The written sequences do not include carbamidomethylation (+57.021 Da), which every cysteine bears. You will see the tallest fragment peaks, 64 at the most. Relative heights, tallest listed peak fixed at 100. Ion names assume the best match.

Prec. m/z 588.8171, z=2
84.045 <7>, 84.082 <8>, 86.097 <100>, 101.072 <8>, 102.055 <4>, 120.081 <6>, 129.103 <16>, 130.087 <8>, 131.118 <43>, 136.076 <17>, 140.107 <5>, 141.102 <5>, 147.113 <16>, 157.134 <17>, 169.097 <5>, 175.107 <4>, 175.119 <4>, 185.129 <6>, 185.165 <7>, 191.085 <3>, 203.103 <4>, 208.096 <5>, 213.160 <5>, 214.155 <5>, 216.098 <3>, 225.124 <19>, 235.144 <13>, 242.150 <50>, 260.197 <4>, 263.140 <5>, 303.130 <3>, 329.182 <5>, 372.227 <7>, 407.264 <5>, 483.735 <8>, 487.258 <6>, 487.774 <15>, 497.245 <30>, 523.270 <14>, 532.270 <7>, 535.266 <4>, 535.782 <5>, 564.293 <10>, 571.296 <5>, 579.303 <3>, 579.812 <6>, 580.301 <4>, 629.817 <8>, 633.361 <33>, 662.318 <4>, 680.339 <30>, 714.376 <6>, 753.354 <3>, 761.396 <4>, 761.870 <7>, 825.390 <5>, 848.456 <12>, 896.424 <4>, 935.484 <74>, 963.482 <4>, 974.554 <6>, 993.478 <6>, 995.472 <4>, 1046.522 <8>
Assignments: 84.045 imm. E-H2O; 84.082 imm. K-NH3; 86.097 imm. L/I; 101.072 imm. Q; 102.055 imm. E; 120.081 imm. F; 129.103 y1-H2O; 130.087 y1-NH3; 147.113 y1; 214.155 a2; 216.098 internal QS; 225.124 b2-NH3; 242.150 b2; 260.197 y2; 303.130 internal QSS; 329.182 b3; 407.264 y3; 487.258 internal PEFI; 523.270 y9-H2O 2+; 532.270 y9 2+; 579.812 p-H2O 2+; 580.301 p-NH3 2+; 633.361 y5; 848.456 y7; 935.484 y8; 1046.522 y9-NH3
Best match: LQSSQPEFIK
Assignment confidence: 0.99
Not ruled out: none
Modifications: none; Molecular formula: C53H85N13O17; Calculated mass: 1175.6186 Da; Precursor mass error: +0.9 ppm; Explained intensity: 57%; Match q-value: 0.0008; Source protein: Probable arginine--tRNA ligase, cytoplasmic (WBGene00109464, A0A454XR76); Location: 399-408; Protein's organism: Pristionchus pacificus; Observed mass: 1175.620 Da; Residues the ladder does not order: S4-Q5, P6-E7

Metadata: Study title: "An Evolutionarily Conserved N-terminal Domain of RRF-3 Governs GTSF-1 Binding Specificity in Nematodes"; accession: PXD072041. The study's record names Caenorhabditis briggsae and Pristionchus pacificus. The sample: material: whole animals (gravid adults); genotype: wild type; treatment: IgG control (rabbit IgG); time: adult; extract: immunoprecipitation. The proteins were cleaved with trypsin. Acquisition: HCD on Q Exactive Plus.